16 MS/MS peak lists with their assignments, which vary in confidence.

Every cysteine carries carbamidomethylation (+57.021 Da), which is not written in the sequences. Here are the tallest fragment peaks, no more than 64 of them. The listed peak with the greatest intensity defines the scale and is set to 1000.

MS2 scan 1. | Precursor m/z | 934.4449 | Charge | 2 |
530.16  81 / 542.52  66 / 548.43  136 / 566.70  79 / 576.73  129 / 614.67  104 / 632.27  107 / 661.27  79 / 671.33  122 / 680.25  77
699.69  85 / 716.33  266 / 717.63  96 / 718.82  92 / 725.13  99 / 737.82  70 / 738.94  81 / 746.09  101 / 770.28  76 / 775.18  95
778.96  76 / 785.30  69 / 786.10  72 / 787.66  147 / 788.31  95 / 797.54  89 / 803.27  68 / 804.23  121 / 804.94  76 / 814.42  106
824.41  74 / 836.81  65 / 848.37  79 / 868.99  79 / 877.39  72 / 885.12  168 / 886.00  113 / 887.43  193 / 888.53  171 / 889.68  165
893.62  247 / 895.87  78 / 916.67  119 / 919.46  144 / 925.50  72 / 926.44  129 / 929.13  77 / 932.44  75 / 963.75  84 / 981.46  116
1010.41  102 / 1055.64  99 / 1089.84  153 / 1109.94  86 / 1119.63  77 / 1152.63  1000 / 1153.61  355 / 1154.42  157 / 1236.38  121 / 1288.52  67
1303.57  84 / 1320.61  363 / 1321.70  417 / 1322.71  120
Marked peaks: [(530.16, "b6-H2O"), (632.27, "y5"), (716.33, "b8"), (725.13, "y14++"), (785.30, "a9"), (887.43, "y8"), (925.50, "parent-H2O++"), (981.46, "b11"), (1055.64, "y10"), (1152.63, "y11"), (1153.61, "y11 13C"), (1320.61, "y13")]
Possible sequences: {"SSSGTQPAPPAPASPWDSK": "probable, 90%"}
Formula: C81H122N22O29
Theoretical neutral mass: 1866.8748 Da
Explained intensity: 33%
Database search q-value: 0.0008

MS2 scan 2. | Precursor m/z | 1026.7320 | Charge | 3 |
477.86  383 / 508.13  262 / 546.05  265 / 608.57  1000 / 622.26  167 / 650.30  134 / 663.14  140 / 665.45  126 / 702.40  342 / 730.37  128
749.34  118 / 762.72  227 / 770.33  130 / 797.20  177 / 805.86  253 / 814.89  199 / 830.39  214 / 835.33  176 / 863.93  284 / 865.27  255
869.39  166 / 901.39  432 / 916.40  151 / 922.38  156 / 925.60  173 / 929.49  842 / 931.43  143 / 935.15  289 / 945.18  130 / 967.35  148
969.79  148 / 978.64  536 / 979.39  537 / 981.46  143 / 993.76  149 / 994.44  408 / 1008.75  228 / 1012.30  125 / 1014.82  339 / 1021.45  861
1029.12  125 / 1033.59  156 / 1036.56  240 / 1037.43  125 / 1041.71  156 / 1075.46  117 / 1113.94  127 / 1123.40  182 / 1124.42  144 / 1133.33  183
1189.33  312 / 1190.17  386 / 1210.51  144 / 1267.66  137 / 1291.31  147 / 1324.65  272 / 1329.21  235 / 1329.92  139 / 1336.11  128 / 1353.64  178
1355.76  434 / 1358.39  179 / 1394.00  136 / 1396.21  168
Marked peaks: [(650.30, "y5"), (863.93, "b14++ or y14++"), (916.40, "b7"), (929.49, "y15++"), (978.64, "y8"), (994.44, "b16++"), (1008.75, "y17++")]
Possible sequences: {"CLCYDGFM[Oxidation]ASMDMKTCIDVNECDLN": "uncertain, 40%", "CLCYDGFMASMDM[Oxidation]KTCIDVNECDLN": "outside chance, 10%", "CLCYDGFMASM[Oxidation]DMKTCIDVNECDLN": "outside chance, 5%"}

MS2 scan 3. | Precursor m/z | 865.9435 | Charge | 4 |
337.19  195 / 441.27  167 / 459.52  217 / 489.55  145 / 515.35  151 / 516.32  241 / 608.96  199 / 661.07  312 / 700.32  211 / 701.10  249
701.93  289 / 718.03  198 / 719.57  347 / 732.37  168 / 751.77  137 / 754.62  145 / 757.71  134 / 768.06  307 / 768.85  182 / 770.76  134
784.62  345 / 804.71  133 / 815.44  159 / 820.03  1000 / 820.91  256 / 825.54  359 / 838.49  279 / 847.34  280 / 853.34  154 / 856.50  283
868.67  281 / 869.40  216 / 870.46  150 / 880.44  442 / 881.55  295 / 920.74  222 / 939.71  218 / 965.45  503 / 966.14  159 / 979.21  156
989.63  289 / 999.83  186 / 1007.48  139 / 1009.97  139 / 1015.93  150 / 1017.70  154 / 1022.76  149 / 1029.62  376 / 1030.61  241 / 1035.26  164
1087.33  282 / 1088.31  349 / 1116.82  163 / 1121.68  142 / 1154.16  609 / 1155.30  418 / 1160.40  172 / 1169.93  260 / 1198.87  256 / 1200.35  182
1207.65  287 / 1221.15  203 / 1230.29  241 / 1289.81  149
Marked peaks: [(515.35, "y10++"), (516.32, "b5"), (700.32, "y13++"), (732.37, "y7"), (784.62, "y15++"), (820.03, "y16++"), (868.67, "y17++"), (880.44, "b9"), (881.55, "b9 13C"), (939.71, "y19++"), (1029.62, "y10"), (1030.61, "y10 13C"), (1087.33, "y22++")]
Possible sequences: {"M[Oxidation]PEAAPPVAPAPAAPTPAAPAPAPSWPLSSSVPSQK via the M+1 peak": "uncertain, 40%"}

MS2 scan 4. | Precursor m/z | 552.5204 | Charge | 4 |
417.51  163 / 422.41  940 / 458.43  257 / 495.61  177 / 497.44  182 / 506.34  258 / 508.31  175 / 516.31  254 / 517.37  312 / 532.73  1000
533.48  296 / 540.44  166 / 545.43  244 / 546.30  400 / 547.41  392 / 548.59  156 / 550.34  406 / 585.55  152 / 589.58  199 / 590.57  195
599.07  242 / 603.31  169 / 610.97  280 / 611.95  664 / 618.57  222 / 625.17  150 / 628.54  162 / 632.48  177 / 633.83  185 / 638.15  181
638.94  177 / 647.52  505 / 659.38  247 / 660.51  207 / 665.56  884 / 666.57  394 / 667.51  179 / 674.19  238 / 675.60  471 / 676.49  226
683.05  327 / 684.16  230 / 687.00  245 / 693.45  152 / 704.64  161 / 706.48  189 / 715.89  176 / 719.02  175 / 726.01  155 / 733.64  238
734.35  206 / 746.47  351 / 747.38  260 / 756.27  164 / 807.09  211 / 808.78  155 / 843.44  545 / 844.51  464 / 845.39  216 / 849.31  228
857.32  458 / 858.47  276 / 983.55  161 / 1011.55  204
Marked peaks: [(422.41, "y7++"), (506.34, "b9++"), (516.31, "b4"), (546.30, "y4"), (550.34, "y11++"), (599.07, "y12++"), (611.95, "b12++"), (647.52, "b13++"), (659.38, "y5"), (683.05, "b14++"), (733.64, "y15++"), (746.47, "y6"), (843.44, "y7"), (857.32, "b7"), (858.47, "b7 13C"), (1011.55, "b9")]
Possible sequences: {"HHLQPEN[Deamidated]PGPGGAAPSLEQNR": "favoured, 75%", "HHLQ[Deamidated]PENPGPGGAAPSLEQNR": "outside chance, 15%"}

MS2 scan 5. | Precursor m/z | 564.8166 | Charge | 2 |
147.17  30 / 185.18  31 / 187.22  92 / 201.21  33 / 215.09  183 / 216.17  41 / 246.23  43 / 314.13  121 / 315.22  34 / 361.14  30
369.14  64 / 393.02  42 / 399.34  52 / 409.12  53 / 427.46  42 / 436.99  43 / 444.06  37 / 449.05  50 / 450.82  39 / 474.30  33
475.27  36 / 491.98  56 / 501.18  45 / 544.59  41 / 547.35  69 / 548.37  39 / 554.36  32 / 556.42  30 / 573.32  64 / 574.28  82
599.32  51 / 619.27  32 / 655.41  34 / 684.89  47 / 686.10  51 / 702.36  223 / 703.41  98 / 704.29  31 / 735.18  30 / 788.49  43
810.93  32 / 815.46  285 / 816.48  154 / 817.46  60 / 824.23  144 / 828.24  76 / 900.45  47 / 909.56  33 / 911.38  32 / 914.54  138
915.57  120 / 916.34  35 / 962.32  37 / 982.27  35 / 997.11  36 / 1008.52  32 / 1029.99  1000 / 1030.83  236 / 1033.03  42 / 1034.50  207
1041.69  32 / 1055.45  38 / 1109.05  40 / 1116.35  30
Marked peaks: [(187.22, "a2"), (215.09, "b2"), (246.23, "y2"), (314.13, "b3"), (361.14, "y3"), (474.30, "y4"), (573.32, "y5"), (655.41, "b6"), (702.36, "y6"), (703.41, "y6 13C"), (815.46, "y7"), (816.48, "y7 13C"), (914.54, "y8")]
Possible sequences: {"DVVLEVLDAR": "secure, 99%"}
Formula: C49H85N13O17
Theoretical neutral mass: 1127.6186 Da
Explained intensity: 29%
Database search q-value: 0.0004

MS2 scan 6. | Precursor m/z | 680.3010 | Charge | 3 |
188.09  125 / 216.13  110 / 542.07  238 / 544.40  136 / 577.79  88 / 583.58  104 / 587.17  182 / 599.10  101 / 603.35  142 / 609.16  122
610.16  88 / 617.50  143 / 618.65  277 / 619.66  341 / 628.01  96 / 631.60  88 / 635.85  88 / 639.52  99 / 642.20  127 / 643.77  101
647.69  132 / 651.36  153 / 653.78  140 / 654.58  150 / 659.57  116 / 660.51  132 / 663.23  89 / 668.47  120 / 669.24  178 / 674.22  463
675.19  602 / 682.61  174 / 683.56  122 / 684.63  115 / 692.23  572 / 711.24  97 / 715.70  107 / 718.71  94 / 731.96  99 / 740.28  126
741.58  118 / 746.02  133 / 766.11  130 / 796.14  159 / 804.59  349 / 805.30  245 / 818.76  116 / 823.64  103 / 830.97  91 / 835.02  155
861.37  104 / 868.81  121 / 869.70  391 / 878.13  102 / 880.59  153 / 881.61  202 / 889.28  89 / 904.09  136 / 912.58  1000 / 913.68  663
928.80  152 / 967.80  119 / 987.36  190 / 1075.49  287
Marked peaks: [(188.09, "a2"), (216.13, "b2"), (618.65, "y10++"), (675.19, "b6"), (692.23, "y5"), (740.28, "y12++"), (804.59, "y13++"), (868.81, "b15++ or y14++"), (912.58, "y15++")]
Possible sequences: {"NTSEQDQPM[Oxidation]GGWEM[Oxidation]IRK": "favoured, 65%", "NTSEQDQPM[Oxidation]GGW[Oxidation]EMIRK": "outside chance, 5%"}

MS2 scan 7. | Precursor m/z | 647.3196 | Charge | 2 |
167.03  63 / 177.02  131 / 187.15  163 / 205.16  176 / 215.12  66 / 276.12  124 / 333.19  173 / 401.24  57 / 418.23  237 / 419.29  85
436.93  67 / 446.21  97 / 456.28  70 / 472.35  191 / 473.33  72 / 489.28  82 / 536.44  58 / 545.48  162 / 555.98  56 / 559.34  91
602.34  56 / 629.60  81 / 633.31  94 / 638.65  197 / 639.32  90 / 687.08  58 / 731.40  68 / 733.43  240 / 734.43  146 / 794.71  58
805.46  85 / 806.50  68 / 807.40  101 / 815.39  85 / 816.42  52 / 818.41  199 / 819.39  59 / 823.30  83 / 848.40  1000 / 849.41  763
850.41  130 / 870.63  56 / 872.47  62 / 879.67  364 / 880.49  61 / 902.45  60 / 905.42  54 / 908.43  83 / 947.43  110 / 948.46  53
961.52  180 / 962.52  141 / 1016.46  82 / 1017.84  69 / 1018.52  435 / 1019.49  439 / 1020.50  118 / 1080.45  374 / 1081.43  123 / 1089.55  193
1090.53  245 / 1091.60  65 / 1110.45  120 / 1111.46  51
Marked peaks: [(177.02, "a2"), (187.15, "b2-H2O"), (205.16, "b2"), (276.12, "b3"), (333.19, "b4"), (418.23, "a5"), (446.21, "b5"), (472.35, "y4"), (473.33, "y4 13C"), (536.44, "y11-H2O++"), (545.48, "y11++"), (559.34, "y5"), (638.65, "parent-H2O++"), (733.43, "y7"), (734.43, "y7 13C"), (848.40, "y8"), (902.45, "b10-NH3"), (961.52, "y9"), (962.52, "y9 13C"), (1018.52, "y10"), (1089.55, "y11")]
Possible sequences: {"GFAGIDSSSPEVK": "secure, 99%"}
Formula: C56H88N14O21
Theoretical neutral mass: 1292.6248 Da
Explained intensity: 45%
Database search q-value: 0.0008

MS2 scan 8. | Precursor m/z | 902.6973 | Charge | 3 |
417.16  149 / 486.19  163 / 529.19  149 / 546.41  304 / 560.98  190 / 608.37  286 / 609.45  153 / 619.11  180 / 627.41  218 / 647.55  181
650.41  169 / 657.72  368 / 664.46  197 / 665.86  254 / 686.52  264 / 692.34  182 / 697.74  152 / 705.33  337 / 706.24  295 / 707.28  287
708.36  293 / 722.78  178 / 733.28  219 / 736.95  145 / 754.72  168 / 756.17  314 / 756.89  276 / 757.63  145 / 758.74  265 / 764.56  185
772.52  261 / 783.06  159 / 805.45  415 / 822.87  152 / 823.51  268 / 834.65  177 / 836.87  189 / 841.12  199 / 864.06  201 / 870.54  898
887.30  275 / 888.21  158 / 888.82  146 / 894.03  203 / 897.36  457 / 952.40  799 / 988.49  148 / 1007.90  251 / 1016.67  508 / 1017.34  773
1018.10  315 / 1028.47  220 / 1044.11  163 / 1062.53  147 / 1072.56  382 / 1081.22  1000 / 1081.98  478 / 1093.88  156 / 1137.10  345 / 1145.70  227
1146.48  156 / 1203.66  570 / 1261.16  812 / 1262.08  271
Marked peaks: [(417.16, "b4"), (486.19, "y4"), (546.41, "b5"), (686.52, "y6"), (722.78, "y14++"), (822.87, "y16++"), (887.30, "y17++"), (952.40, "y18++"), (1016.67, "y19++"), (1062.53, "b9"), (1081.22, "y20++"), (1145.70, "y21++ or b22-H2O++")]
Possible sequences: {"GEDDEEEEEEAEEEGVSGASLSSHR": "secure, 99%"}
Formula: C105H160N30O54
Theoretical neutral mass: 2705.0696 Da
Explained intensity: 22%
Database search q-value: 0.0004

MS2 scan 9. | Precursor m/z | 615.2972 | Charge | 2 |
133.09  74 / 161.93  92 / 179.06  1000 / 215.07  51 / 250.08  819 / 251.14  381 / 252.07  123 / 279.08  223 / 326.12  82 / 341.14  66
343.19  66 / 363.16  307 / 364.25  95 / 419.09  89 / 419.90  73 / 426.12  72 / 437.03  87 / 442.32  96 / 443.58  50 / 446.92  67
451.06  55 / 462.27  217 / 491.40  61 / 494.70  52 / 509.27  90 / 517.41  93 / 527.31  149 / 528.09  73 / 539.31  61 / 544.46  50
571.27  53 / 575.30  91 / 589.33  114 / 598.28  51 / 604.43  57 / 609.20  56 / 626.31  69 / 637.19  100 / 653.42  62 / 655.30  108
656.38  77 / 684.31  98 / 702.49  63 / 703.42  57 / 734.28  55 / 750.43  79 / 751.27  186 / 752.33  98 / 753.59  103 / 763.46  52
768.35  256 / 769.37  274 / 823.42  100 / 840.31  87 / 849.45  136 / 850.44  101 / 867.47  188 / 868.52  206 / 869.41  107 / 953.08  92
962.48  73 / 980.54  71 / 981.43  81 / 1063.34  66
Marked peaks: [(179.06, "y1"), (250.08, "y2"), (279.08, "b2"), (363.16, "y3"), (364.25, "y3 13C"), (426.12, "b3"), (462.27, "y4"), (509.27, "b4-H2O"), (527.31, "b4"), (575.30, "y5"), (637.19, "b5-H2O"), (655.30, "b5"), (750.43, "b6-H2O"), (751.27, "b6-NH3"), (752.33, "b6-NH3 13C"), (768.35, "b6"), (849.45, "b7-H2O"), (867.47, "b7"), (962.48, "b8-H2O"), (980.54, "b8")]
Possible sequences: {"DYFTQLVLAC": "secure, 99%"}
Formula: C56H84N12O17S
Theoretical neutral mass: 1228.5798 Da
Explained intensity: 53%
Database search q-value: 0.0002

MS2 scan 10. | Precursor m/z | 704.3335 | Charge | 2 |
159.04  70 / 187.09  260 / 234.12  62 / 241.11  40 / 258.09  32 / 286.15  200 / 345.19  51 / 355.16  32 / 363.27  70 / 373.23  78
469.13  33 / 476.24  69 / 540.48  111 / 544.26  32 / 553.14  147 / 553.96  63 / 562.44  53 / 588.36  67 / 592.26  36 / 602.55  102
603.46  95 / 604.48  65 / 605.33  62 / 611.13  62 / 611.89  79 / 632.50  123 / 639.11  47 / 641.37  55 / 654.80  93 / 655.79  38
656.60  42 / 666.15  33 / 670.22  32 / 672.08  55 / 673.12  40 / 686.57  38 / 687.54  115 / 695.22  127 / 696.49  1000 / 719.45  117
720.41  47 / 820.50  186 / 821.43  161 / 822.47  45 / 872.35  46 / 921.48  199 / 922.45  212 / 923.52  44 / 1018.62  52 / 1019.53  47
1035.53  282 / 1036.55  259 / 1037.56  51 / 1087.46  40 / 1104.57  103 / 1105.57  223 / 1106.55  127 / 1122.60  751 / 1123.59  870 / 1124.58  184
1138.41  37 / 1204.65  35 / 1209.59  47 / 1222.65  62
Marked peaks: [(159.04, "a2"), (187.09, "b2"), (234.12, "y2"), (258.09, "a3"), (286.15, "b3"), (355.16, "b4-H2O"), (363.27, "y3"), (373.23, "b4"), (476.24, "y4"), (588.36, "b6"), (602.55, "y11-H2O++"), (695.22, "parent-H2O++"), (719.45, "y6"), (720.41, "y6 13C"), (820.50, "y7"), (921.48, "y8"), (1035.53, "y9"), (1104.57, "y10-H2O"), (1105.57, "y10-NH3"), (1106.55, "y10-NH3 13C"), (1122.60, "y10"), (1204.65, "y11-NH3")]
Possible sequences: {"DAVSNTTN[Deamidated]QLESK": "uncertain, 55%", "DAVSNTTNQ[Deamidated]LESK": "uncertain, 40%"}

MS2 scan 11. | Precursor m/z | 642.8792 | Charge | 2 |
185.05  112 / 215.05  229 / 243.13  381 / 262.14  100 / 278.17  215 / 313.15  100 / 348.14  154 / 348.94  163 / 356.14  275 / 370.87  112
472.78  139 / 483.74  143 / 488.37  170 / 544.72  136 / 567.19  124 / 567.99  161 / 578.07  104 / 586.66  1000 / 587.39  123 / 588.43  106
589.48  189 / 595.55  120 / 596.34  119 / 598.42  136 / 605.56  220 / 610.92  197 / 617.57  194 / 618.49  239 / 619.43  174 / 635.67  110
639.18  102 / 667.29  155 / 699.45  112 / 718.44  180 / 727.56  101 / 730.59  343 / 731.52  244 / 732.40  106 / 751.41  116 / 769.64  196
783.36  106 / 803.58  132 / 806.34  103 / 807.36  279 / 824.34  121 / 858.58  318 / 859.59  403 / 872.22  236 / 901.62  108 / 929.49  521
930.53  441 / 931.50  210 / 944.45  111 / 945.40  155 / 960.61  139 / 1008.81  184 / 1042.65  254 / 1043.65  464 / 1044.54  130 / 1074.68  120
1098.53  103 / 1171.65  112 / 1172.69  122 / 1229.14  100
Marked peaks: [(215.05, "a2"), (243.13, "b2"), (262.14, "y2"), (356.14, "b3"), (488.37, "y4"), (586.66, "y10++"), (617.57, "y5"), (730.59, "y6"), (858.58, "y7"), (929.49, "y8"), (1042.65, "y9"), (1171.65, "y10")]
Possible sequences: {"LELAQLELISR": "secure, 99%"}
Formula: C57H101N15O18
Theoretical neutral mass: 1283.7449 Da
Explained intensity: 31%
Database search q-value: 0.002

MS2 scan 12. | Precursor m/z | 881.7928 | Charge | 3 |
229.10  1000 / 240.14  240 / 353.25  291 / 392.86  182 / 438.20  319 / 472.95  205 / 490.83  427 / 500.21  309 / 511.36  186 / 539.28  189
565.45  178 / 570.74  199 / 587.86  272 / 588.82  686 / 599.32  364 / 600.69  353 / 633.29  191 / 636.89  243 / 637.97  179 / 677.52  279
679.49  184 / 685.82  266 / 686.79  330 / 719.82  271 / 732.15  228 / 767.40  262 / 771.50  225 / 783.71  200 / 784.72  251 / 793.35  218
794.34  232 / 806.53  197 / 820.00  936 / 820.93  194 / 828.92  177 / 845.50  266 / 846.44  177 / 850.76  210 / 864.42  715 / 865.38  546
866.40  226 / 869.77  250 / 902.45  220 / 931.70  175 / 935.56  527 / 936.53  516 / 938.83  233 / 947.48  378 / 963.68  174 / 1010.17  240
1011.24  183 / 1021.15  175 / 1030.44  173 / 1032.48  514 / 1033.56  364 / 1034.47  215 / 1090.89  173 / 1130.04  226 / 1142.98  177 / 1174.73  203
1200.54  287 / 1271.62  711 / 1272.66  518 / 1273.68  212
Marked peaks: [(229.10, "b2 or y2"), (500.21, "b5"), (599.32, "y5"), (767.40, "y7"), (793.35, "b8"), (864.42, "b9"), (935.56, "y9"), (938.83, "b21++"), (1032.48, "b11"), (1033.56, "b11 13C"), (1174.73, "y12"), (1200.54, "b13"), (1271.62, "b14"), (1272.66, "b14 13C")]
Possible sequences: {"MPEAAPPVAPAPAAPTPAAPAPAPSWPL": "probable, 90%"}
Formula: C124H187N29O33S
Theoretical neutral mass: 2642.3567 Da
Explained intensity: 32%
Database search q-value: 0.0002

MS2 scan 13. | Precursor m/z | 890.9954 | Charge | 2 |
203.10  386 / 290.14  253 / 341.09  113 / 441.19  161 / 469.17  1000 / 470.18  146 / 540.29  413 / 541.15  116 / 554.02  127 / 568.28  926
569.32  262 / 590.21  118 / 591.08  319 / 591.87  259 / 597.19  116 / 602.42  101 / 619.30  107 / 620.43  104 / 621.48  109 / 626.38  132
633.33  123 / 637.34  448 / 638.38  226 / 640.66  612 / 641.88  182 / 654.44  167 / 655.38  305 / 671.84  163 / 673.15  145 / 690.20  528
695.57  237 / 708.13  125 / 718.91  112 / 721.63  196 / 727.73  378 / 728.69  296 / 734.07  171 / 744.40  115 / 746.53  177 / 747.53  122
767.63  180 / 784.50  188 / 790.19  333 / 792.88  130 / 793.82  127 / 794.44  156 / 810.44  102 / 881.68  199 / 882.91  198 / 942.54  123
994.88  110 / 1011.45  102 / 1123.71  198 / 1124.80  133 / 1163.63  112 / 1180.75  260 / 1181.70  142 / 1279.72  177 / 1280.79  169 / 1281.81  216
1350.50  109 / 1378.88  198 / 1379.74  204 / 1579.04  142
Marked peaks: [(203.10, "y2"), (290.14, "y3"), (591.08, "b11++"), (640.66, "b12++"), (690.20, "b13++"), (695.57, "b6"), (790.19, "b15++"), (810.44, "b7"), (881.68, "b8"), (1123.71, "b10"), (1124.80, "b10 13C"), (1163.63, "b11-NH3"), (1180.75, "b11"), (1181.70, "b11 13C"), (1279.72, "b12"), (1280.79, "b12 13C"), (1378.88, "b13"), (1379.74, "b13 13C"), (1579.04, "b15")]
Possible sequences: {"LLSRPQDALEGVVLSPS": "secure, 99%"}
Formula: C78H133N21O26
Theoretical neutral mass: 1779.9731 Da
Explained intensity: 33%
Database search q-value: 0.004

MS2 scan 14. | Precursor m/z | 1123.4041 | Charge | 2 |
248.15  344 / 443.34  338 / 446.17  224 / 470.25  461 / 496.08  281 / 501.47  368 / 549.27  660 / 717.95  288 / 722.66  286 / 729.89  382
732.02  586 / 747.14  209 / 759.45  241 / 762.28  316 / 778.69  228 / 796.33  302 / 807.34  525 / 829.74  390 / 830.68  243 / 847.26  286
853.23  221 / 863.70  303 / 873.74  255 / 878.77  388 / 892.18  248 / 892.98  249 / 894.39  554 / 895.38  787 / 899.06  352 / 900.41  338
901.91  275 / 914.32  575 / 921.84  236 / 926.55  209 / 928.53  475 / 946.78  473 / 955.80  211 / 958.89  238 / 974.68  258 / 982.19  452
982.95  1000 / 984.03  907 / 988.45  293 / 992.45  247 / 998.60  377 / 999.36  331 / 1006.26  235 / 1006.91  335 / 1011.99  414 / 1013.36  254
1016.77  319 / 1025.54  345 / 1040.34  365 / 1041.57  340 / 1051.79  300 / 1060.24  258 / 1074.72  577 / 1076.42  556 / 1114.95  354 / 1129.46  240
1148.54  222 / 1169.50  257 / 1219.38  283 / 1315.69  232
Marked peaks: [(248.15, "y2"), (470.25, "b5-H2O"), (549.27, "y5"), (807.34, "y7"), (847.26, "b8"), (894.39, "y8"), (1169.50, "y10")]
Possible sequences: {"AADDDEDDDDQFSEEGDETK": "probable, 90%"}
Formula: C87H124N22O48
Theoretical neutral mass: 2244.7938 Da
Explained intensity: 13%
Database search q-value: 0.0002

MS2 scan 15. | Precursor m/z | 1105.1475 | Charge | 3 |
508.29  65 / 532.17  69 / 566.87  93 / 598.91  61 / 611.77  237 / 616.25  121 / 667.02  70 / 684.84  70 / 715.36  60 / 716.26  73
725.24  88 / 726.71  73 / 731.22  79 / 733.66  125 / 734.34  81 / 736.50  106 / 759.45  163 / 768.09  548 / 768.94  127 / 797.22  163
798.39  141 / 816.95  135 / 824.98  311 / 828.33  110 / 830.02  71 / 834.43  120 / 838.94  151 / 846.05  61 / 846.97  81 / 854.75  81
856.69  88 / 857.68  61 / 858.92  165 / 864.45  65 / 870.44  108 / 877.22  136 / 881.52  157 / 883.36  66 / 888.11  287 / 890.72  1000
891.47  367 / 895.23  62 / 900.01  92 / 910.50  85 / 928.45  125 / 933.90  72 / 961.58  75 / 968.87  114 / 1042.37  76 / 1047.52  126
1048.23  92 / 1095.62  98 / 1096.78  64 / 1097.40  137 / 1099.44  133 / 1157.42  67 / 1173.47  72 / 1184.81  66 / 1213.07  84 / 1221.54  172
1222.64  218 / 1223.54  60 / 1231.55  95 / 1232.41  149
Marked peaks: [(566.87, "b10++"), (616.25, "b11++"), (768.09, "y14++"), (797.22, "y7"), (881.52, "y16++ or b16-H2O++"), (890.72, "b16++"), (910.50, "y8"), (968.87, "y18++"), (1095.62, "b20++"), (1099.44, "parent-H2O+++"), (1221.54, "y11"), (1231.55, "b11")]
Possible sequences: {"N[Deamidated]GEENKDDDNVFSSNLPSEPVDISTAM[Oxidation]SER": "favoured, 65%", "NGEEN[Deamidated]KDDDNVFSSNLPSEPVDISTAM[Oxidation]SER": "outside chance, 10%", "NGEENKDDDN[Deamidated]VFSSNLPSEPVDISTAM[Oxidation]SER": "outside chance, 5%"}

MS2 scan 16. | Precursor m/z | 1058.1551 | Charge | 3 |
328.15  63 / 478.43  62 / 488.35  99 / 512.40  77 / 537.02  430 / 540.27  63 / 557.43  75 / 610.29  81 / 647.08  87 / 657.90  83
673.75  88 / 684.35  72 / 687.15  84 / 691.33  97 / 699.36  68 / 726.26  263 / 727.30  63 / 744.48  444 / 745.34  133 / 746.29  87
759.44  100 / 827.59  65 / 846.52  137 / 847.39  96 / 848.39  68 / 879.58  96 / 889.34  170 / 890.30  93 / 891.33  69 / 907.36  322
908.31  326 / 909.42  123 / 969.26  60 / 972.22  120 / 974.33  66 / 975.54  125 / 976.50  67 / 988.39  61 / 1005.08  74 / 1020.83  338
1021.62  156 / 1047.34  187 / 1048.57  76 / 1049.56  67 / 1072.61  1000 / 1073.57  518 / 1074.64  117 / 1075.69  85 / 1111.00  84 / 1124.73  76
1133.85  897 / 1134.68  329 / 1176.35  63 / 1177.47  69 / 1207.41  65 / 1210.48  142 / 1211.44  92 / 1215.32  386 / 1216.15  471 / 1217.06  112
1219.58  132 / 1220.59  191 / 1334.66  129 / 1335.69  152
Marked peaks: [(488.35, "y4"), (537.02, "y10++"), (610.29, "y11++"), (726.26, "b7-H2O"), (727.30, "b7-H2O 13C"), (744.48, "b7 or b14-H2O++"), (759.44, "y7"), (846.52, "y8"), (847.39, "y8 13C"), (889.34, "b8-H2O"), (890.30, "b8-H2O 13C"), (907.36, "b8"), (972.22, "y18++"), (975.54, "y9"), (1020.83, "y19++"), (1072.61, "y10"), (1073.57, "y10 13C"), (1124.73, "y21-H2O++"), (1133.85, "y21++"), (1207.41, "b22++"), (1215.32, "y22++"), (1219.58, "y11"), (1334.66, "y12")]
Possible sequences: {"SETPTEVYPEPSTSTTMDFPESSAIEALR": "probable, 90%"}
Formula: C136H210N32O53S
Theoretical neutral mass: 3171.4442 Da
Explained intensity: 57%
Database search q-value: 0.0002

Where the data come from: Organism of origin: Homo sapiens. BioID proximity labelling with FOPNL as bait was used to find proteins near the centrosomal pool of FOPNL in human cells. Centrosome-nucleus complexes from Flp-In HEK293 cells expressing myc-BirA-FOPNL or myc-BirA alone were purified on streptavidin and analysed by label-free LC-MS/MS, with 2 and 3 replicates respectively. Centrosome-nucleus complexes, streptavidin pull-down of biotinylated proteins, short SDS gel plug, trypsin in-gel digestion, ZipTip desalting; nano-LC C18, Orbitrap Fusion, HCD with ion trap MS/MS, label-free quantification. The sample: strain: HEK293 Flp-In T-REx; material: centrosome-nucleus complexes; extract: streptavidin pull-down (BioID). For digestion, trypsin was used. MS instrument: Orbitrap Fusion | fragmentation: CID. Low-resolution MS/MS; allow 0.5 m/z on fragment masses.